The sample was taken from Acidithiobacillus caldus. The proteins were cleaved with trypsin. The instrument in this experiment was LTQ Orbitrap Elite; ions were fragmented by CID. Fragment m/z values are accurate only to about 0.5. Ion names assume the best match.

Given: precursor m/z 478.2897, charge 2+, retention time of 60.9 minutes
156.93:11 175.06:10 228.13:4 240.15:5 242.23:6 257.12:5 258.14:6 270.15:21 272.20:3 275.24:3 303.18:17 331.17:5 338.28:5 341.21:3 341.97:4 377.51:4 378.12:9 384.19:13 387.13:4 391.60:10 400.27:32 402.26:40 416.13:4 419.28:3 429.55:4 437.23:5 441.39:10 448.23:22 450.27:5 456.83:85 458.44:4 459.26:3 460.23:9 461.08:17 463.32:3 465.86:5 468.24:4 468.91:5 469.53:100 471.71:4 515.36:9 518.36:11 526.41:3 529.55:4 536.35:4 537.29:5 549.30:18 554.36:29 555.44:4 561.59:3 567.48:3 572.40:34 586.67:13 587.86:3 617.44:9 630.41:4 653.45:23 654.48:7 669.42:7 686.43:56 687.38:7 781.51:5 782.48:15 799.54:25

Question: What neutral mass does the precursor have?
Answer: With 1.00728 as the proton mass, (m/z − 1.00728) × 2 = 954.565 Da.

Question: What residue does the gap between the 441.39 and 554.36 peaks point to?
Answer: Observed difference: 112.97. Matching residue: leucine or isoleucine (L/I). Residue mass: 113.08.

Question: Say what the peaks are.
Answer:
m/z 175.06: y_1
m/z 303.18: y_2
m/z 402.26: y_3
m/z 515.36: y_4
m/z 572.40: y_5
m/z 686.43: y_6
m/z 799.54: y_7
m/z 400.27: y_7^2
m/z 270.15: b_2
m/z 384.19: b_3
m/z 441.39: b_4
m/z 554.36: b_5
m/z 653.45: b_6
m/z 781.51: b_7
m/z 669.42: y_6-17
m/z 782.48: y_7-17
m/z 536.35: b_5-18
m/z 537.29: b_5-17
m/z 242.23: a_2
m/z 469.53: precursor-18^2
m/z 654.48: b_6 M+1
m/z 687.38: y_6 M+1

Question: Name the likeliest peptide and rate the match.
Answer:
1) [+43.0058]-LINGLVQR, probability 90%